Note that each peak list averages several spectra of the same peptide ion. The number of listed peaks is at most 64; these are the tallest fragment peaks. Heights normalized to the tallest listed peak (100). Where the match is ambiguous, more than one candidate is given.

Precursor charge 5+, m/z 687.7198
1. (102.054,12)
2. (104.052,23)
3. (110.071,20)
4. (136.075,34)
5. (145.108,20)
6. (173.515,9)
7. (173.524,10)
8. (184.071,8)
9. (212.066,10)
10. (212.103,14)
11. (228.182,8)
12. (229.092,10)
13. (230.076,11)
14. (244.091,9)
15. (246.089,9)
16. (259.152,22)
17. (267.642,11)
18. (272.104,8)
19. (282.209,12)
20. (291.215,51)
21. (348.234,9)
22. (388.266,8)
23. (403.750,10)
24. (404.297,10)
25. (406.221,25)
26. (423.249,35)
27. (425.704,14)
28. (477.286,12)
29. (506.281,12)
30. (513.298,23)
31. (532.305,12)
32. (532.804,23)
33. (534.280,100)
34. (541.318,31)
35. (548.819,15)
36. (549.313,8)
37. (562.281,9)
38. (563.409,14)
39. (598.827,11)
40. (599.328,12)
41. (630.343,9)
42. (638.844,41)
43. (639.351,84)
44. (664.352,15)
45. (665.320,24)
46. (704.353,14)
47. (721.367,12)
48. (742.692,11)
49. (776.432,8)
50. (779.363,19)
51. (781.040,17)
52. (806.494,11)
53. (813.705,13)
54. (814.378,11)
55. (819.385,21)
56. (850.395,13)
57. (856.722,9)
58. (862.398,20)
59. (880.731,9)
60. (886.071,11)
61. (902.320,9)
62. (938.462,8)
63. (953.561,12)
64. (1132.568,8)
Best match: (+144.10)-NFQMNAEDDDNNRGDINMDQFNEK(+144.10)K(+144.10)
ID confidence: 99%
Elemental formula: C133[13C]9H220N41[15N]3O51S2
Identified fragments: 534.28 (b3); 291.22 (y1); 541.32 (y6^2); 406.22 (b2); 665.32 (b4); 532.80 (y6-NH3^2); 104.05 (M immonium); 259.15 (b1); 819.39 (y18^3); 862.40 (y19^3); 145.11 (whole tag); 779.36 (b5); 781.04 (y17^3); 664.35 (y8^2); 563.41 (y2); 704.35 (y15^3); 850.40 (b6); 477.29 (y5^2); 953.56 (y5); 506.28 (a3); 721.37 (y9^2); 599.33 (y7^2+i); 102.05 (E immonium); 532.31 (y6-H2O^2); 282.21 (y2^2); 886.07 (y20^3); 598.83 (y7^2); 806.49 (y4); 230.08 (internal DN); 742.69 (y16^3); 403.75 (y4^2); 229.09 (internal NN); 246.09 (internal MN); 244.09 (internal DQ)

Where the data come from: Species: Plasmodium falciparum. Note that fragmentation was by HCD.